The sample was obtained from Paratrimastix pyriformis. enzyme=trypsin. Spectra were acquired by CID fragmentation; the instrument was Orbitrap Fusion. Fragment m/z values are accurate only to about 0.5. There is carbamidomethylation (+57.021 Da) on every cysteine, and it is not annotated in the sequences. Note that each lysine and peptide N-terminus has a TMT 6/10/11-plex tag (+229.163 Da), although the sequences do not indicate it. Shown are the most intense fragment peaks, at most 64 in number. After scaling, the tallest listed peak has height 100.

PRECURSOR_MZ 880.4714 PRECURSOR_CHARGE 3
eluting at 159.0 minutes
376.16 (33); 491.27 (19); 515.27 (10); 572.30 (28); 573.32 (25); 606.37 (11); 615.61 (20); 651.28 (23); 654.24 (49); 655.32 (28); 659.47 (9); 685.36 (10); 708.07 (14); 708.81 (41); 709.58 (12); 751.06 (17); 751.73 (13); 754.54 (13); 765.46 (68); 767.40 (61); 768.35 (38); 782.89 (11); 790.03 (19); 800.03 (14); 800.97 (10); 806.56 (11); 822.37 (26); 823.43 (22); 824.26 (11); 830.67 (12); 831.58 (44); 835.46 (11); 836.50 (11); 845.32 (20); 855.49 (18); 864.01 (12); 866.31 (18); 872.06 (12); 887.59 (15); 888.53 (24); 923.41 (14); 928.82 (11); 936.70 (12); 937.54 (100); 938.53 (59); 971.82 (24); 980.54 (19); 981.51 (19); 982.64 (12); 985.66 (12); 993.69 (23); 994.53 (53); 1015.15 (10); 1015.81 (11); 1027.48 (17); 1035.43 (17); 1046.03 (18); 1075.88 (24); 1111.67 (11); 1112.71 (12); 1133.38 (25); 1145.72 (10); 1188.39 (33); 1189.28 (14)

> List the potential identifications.
LNDIHPFYADLMNVLYDK (prob. 0.99)

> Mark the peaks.
767.40 -> y4; 654.24 -> y3; 708.81 -> b10++; 768.35 -> y4 isotope; 376.16 -> y1; 655.32 -> y3 isotope; 572.30 -> b3; 822.37 -> b5; 993.69 -> b15++; 651.28 -> b9++; 491.27 -> y2; 980.54 -> y6; 866.31 -> y5; 887.59 -> b13++; 685.36 -> b4

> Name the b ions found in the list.
b3, b4, b5, b9, b10, b13 and b15.